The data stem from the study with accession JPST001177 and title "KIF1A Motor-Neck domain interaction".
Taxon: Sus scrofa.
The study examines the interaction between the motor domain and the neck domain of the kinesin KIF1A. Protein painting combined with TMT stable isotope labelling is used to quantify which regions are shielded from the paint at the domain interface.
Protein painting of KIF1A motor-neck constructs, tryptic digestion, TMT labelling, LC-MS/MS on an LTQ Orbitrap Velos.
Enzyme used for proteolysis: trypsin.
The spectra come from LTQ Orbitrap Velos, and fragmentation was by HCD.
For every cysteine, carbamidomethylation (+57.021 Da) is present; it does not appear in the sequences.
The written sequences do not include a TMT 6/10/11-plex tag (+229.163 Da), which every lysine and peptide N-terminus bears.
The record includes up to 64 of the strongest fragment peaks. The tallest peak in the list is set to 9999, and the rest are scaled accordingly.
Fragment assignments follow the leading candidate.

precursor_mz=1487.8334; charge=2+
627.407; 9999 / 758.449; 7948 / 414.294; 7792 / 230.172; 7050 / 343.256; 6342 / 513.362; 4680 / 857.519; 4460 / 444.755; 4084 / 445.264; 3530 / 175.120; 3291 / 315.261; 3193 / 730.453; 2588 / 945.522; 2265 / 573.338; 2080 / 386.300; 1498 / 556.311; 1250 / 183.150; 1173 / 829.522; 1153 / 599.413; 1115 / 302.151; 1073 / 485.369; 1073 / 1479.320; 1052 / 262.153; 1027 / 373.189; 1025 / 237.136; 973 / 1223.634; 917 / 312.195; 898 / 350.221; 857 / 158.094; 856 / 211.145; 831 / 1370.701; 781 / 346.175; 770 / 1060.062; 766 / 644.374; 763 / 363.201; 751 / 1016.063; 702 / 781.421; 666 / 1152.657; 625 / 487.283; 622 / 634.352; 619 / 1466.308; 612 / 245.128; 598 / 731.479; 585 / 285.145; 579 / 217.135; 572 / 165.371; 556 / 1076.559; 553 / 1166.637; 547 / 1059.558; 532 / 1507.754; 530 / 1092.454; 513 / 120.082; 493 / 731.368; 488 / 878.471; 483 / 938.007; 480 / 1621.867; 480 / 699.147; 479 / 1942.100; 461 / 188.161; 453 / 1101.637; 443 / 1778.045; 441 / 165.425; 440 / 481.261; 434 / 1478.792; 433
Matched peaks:
- 175.12: y1
- 262.15: y2
- 363.20: y3
- 573.34: y5
- 644.37: y6
- 945.52: y9
- 1076.56: y10
- 1223.63: y11
- 1370.70: y12
- 1507.75: y13
- 1059.56: y18 2+
- 343.26: b1
- 414.29: b2
- 513.36: b3
- 627.41: b4
- 758.45: b5
- 857.52: b6
- 1101.64: b8
- 158.09: y1-NH3
- 245.13: y2-NH3
- 346.18: y3-NH3
- 556.31: y5-NH3
- 315.26: a1
- 386.30: a2
- 485.37: a3
- 599.41: a4
- 730.45: a5
- 829.52: a6
- 183.15: int PL-CO
- 211.15: int PL
- 302.15: int PGF
- 312.20: int PLT
- 373.19: int PGFA
- 120.08: imm(F)
- 230.17: whole tag
- 1060.06: y18 2+ M+1
Proposed peptides: {"LAVNMVPFPRLHFFMPGFAPLTSR": "almost certain, 99%"}
PTMs: only the fixed ones; Molecular formula: C139[13C]4H217N34[15N]O30S2; Theoretical neutral mass: 2973.6077 Da; Precursor mass error: +15.0 ppm; Matched intensity: 78%; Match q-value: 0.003; Neutral mass: 2973.652 Da